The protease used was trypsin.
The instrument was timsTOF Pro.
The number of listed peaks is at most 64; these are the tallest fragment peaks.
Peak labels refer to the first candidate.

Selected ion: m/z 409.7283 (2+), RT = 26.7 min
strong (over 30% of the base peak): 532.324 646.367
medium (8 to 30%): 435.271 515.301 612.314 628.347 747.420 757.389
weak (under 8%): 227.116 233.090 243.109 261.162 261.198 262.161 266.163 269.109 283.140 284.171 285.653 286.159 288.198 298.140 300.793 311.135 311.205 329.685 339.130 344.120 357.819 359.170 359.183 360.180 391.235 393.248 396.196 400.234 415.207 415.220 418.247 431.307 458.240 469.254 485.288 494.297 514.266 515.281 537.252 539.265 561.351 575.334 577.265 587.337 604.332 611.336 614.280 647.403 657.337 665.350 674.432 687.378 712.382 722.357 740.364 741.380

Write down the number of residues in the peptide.
Its length is 7 residues.

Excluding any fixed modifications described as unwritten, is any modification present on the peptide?
No, nothing to report.

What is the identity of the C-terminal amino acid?
Arginine (R).

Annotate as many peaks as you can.
y3 +FLR 435.27, y4 +P 532.32, y5 +N 646.37, y6 +T 747.42, y3-NH3 418.25, y4-NH3 515.30, internal NPF 359.17

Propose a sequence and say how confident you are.
ATNPFLR
Confidence: 99%

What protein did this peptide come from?
Hydroxyacylglutathione hydrolase (gloB, A0A0H3C4Z8), residues 216 to 222.

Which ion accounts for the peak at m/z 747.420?
m/z 747.420 is y6: the last 6 residues (TNPFLR), charge 1+.

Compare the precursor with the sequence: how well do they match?
The deviation from the calculated m/z of 409.7296 is -3.2 ppm.